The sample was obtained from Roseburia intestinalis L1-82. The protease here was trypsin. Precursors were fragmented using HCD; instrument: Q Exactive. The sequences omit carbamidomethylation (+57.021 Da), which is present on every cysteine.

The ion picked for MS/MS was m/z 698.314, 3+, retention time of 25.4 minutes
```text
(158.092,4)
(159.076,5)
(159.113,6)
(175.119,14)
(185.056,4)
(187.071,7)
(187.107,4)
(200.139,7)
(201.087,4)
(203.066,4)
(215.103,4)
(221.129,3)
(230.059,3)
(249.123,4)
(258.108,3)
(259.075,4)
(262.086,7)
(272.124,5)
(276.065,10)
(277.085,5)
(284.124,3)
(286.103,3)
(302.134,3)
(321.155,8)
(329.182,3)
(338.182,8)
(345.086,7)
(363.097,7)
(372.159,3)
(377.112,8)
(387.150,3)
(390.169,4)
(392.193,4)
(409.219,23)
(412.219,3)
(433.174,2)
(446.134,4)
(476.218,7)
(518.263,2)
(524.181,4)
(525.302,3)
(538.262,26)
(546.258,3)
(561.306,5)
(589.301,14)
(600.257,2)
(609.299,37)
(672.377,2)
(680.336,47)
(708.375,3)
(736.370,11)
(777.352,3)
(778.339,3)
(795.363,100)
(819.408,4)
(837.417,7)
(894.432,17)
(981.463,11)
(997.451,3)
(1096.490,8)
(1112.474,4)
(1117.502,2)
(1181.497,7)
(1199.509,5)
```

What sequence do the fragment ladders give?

Neutral mass 2091.920 Da (precursor m/z 698.314, 3+).

The y ladder begins at 19.018 (water plus a proton) and is read from the C-terminus:
y1 175.119: +156.101 = R
y2 338.182: +163.063 = Y
y3 409.219: +71.037 = A
y4 538.262: +129.043 = E
y5 609.299: +71.037 = A
y6 680.336: +71.037 = A
y7 795.363: +115.027 = D
y8 894.432: +99.069 = V
y9 981.463: +87.031 = S
y10 1096.490: +115.027 = D
The whole peptide (MH+) lies 996.44 above the last y ion, matching unidentified residues

b ladder, read from the N-terminal end, beginning with a proton (1.007):
b2 200.139: +199.132 = a gap that fits A + K (order open)
b3 329.182: +129.043 = E
b4 476.218: +147.036 = M(+15.99)
b5 589.301: +113.083 = L/I
b6 736.370: +147.069 = F
b7 837.417: +101.047 = T
b8 997.451: +160.034 = C(+57.02)
b9 1112.474: +115.023 = D
b10 1199.509: +87.035 = S

Partial sequence: <199.132>EM[+15.9949]LFTCDSVDAAEAYR. L stands for leucine or isoleucine, which have the same mass.

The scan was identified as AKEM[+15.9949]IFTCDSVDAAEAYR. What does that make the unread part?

AK weighs 199.132, for the gap of 199.132.
Whole peptide: calculated 2091.924 Da, measured 2091.920.

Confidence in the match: 0.99
Ion assignments: y1-NH3 = 158.092; DA-CO internal = 159.076; SV-CO internal = 159.113; y1 = 175.119; DS-H2O internal = 185.056; DA internal = 187.071; SV internal = 187.107; b2 = 200.139; AE internal = 201.087; DS internal = 203.066; VD internal = 215.103; FT-CO internal = 221.129; FT internal = 249.123; DAA internal = 258.108; EM[+15.9949]-H2O internal = 259.075; TC internal = 262.086; AAE internal = 272.124; CD internal = 276.065; EM[+15.9949] internal = 277.085; DSV-H2O internal = 284.124; DSV internal = 302.134; y2-NH3 = 321.155; b3 = 329.182; y2 = 338.182; CDS-H2O internal = 345.086; CDS internal = 363.097; EM[+15.9949]I-H2O internal = 372.159; TCD internal = 377.112; DAAE internal = 387.150; EM[+15.9949]I internal = 390.169; y3-NH3 = 392.193; y3 = 409.219; b4-CH4SO = 412.219; b4 = 476.218; KEM[+15.9949]I internal = 518.263; FTCD internal = 524.181; b5-CH4SO = 525.302; y4 = 538.262; a5 = 561.306; b5 = 589.301; b10^2+ = 600.257; y5 = 609.299; y6 = 680.336; a6 = 708.375; b6 = 736.370; y7-H2O = 777.352; b14^2+ = 778.339; y7 = 795.363; b7-H2O = 819.408; b7 = 837.417; y8 = 894.432; y9 = 981.463; b8 = 997.451; y10 = 1096.490; b9 = 1112.474; b10-H2O = 1181.497; b10 = 1199.509